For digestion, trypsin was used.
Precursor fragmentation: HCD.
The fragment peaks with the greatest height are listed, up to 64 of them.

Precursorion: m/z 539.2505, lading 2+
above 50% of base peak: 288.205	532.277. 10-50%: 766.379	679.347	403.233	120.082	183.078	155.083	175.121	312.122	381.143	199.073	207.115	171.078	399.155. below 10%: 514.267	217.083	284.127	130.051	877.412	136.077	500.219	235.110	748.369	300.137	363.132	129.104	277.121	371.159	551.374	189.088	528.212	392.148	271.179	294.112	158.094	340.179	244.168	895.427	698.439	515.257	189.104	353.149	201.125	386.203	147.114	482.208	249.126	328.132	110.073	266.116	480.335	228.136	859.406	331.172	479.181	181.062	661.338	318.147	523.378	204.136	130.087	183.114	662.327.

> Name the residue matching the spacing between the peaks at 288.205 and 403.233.
Gap: 115.028 | Match: aspartate (D) | Residue mass: 115.027

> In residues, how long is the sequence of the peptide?
It contains 9 residues.

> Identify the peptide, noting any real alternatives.
(-17.03)-QAESFEDLR
Confidence in the match: 0.99
Lower-ranked matches: none close

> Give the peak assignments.
  175.121 y1
  288.205 y2
  403.233 y3
  532.277 y4
  679.347 y5
  340.179 y5^2
  766.379 y6
  895.427 y7
  183.078 b2
  312.122 b3
  399.155 b4
  158.094 y1-17
  271.179 y2-17
  386.203 y3-17
  514.267 y4-18
  661.338 y5-18
  662.327 y5-17
  331.172 y5-18^2
  748.369 y6-18
  877.412 y7-18
  294.112 b3-18
  381.143 b4-18
  528.212 b5-18
  155.083 a2
  284.127 a3
  371.159 a4
  189.088 internal ES-28
  199.073 internal ES-18
  207.115 internal SF-28
  217.083 internal ES
  235.110 internal SF
  249.126 internal FE-28
  277.121 internal FE
  392.148 internal FED
  479.181 internal SFED
  120.082 imm F

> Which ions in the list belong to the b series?
b2, b3 and b4.

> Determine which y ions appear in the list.
y1, y2, y3, y4, y5, y6 and y7.

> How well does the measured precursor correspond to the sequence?
That is an error of +8.3 ppm, since the calculated m/z is 539.2460.